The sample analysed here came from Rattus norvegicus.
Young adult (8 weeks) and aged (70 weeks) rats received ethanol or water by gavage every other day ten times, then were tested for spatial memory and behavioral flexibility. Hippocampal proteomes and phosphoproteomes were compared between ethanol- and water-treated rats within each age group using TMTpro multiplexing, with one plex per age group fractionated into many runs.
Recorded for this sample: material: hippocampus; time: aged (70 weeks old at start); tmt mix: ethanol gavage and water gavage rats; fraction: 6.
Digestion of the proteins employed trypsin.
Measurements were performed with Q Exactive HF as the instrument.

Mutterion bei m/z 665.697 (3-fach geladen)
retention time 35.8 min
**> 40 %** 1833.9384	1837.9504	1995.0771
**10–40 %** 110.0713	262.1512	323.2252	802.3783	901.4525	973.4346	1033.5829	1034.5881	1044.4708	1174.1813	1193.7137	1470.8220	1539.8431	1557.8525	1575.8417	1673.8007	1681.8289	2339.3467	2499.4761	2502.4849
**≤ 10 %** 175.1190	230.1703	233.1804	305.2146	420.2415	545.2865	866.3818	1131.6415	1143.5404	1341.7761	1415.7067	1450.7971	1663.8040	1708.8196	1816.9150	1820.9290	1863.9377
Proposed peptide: [TMTpro]-DK[TMTpro]VAGNPC[Carbamidomethyl]PIC[Carbamidomethyl]R, probability 99%
Modified residues: a TMTpro tag on the N-terminus, a TMTpro tag on K2, carbamidomethylation on C8 and carbamidomethylation on C11
Protein: Small ribosomal subunit protein mS40 (Mrps18b, F6Q5K7)
Residues: 99-110
Organism: Rattus norvegicus
Observed mass: 1994.069 Da
Residues whose order the peaks leave open: G5-N6, P7-C8, P9-C11
Fragment assignments: y1 (175.1190), tag ion (305.2146), b1 (420.2415), y4 (545.2865), y8 (973.4346), y9 (1044.4708), y10 (1143.5404), b6 (1193.7137), b8 (1450.7971), y11 (1575.8417), precursor (1995.0771)